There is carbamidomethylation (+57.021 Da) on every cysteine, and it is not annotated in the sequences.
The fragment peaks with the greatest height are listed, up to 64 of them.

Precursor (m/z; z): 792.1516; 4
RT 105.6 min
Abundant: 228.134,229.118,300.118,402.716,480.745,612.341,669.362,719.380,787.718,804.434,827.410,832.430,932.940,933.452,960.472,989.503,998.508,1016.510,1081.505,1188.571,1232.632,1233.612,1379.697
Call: QRIVDGYQVELPDSWFGSVGNVWETRK - 90%
Modifications: none | Theoretical neutral mass: 3164.5679 Da | Precursor error: +3.0 ppm | Share of listed intensity explained: 72% | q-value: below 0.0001 | Protein match: Alpha-1,4 glucan phosphorylase (IGS65_001035, A0AAX1K3M9) | Protein's organism: Streptococcus mutans
Peak labels: 719.380 [y5]; 989.503 [y8 +GNV]; 1232.632 [y11 +GSV]; 1379.697 [y12 +F]; 932.940 [y16 2+]; 612.341 [b5]; 669.362 [b6 +G]; 832.430 [b7 +Y]; 960.472 [b8 +Q]; 480.745 [b8 2+]; 1188.571 [b10 +VE]; 804.434 [a7]; 228.134 [int(QV)]; 229.118 [int(VE)]; 300.118 [int(PDS)]

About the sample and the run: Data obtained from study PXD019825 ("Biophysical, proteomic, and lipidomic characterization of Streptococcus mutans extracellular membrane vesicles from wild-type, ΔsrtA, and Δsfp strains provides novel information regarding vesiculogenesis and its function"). Biological source: Streptococcus mutans serotype C. Sample conditions: material: cytoplasmic membrane; medium: Terleckyj defined medium; genotype: sfp deletion. The peptides come from proteins digested with trypsin. Recorded on Q Exactive HF.